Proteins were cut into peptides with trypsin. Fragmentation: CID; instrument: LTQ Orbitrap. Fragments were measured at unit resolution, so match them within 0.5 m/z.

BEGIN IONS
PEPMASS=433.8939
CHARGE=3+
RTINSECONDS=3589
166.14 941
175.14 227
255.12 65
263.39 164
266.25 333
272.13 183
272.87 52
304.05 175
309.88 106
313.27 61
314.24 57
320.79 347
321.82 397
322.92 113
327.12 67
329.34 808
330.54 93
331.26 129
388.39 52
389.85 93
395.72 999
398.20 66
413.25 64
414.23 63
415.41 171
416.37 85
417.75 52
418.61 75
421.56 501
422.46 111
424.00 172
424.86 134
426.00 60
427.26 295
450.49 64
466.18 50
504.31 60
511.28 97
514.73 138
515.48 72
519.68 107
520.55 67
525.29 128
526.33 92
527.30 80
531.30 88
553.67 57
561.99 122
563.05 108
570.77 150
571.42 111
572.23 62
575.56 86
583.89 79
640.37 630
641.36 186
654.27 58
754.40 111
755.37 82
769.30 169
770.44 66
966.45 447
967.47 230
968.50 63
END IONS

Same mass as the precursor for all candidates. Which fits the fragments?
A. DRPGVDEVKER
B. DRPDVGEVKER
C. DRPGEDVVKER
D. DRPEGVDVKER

DRPGVDEVKER (A). How many b and y ions does each candidate match? 16 for A, 12 for B, 10 for C and 10 for D.

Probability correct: 99%
Assigned peaks: 175.14 = y1, 255.12 = b2-NH3, 263.39 = b5^2, 266.25 = y4^2, 272.13 = b2, 304.05 = y2, 320.79 = b6^2, 321.82 = y5-H2O^2, 388.39 = y6^2, 395.72 = y10^3, 398.20 = a4, 466.18 = y8^2, 514.73 = y9^2, 525.29 = b5, 531.30 = y4, 583.89 = y10-H2O^2, 640.37 = b6, 641.36 = b6 isotope, 769.30 = b7, 770.44 = b7 isotope